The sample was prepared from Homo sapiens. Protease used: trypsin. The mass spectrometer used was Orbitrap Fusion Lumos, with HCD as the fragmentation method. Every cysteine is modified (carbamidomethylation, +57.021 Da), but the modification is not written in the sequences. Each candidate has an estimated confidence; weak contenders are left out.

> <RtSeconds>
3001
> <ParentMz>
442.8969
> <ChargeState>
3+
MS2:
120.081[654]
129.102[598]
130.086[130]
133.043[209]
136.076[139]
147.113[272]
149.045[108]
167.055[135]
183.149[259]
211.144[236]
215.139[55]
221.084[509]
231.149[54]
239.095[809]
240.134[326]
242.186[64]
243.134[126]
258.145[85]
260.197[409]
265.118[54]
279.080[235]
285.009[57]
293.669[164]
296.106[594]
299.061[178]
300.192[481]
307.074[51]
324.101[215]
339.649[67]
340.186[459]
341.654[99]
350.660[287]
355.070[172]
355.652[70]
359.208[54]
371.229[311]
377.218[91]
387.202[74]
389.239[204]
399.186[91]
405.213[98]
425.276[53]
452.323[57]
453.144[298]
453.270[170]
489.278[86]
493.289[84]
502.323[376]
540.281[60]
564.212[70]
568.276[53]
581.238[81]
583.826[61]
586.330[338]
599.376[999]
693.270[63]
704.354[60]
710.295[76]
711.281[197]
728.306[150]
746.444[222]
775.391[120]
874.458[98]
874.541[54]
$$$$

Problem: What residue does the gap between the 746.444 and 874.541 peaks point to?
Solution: For a gap of 128.097, the match is lysine (K), with residue mass 128.095.

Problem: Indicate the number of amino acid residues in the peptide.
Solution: Its length is 10 residues.

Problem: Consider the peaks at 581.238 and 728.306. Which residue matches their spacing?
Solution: The observed gap, 147.068, agrees with the residue mass of phenylalanine (F), 147.068.

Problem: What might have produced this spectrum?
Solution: CYEKFPLELK (0.99)

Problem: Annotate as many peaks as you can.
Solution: [(120.081, "imm(F)"), (129.102, "y1-H2O"), (130.086, "y1-NH3"), (133.043, "a1"), (136.076, "imm(Y)"), (147.113, "y1"), (183.149, "int PL-CO"), (211.144, "int PL"), (215.139, "int LE-CO"), (240.134, "int EK-H2O"), (242.186, "y2-H2O"), (243.134, "int LE"), (258.145, "int EK"), (260.197, "y2"), (296.106, "a2"), (300.192, "y5++"), (324.101, "b2"), (340.186, "int PLE"), (355.652, "b5-H2O++"), (371.229, "y3-H2O"), (387.202, "int EKF-H2O"), (389.239, "y3"), (405.213, "int EKF"), (453.144, "b3"), (453.270, "int PLEL"), (493.289, "y8-H2O++"), (502.323, "y4"), (564.212, "b4-NH3"), (568.276, "int YEKF"), (581.238, "b4"), (583.826, "y9++"), (599.376, "y5"), (710.295, "b5-H2O"), (711.281, "b5-NH3"), (728.306, "b5"), (746.444, "y6"), (874.541, "y7")]

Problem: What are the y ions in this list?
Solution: y1, y2, y3, y4, y5, y6, y7 and y9.

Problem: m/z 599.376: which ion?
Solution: What appears at m/z 599.376 is y5, namely the last 5 residues (PLELK), charge 1+.

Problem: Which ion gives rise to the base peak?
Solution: m/z 599.376 = y5; the last 5 residues (PLELK), charge 1+.

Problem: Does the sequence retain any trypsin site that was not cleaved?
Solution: Missed after K4; count 1.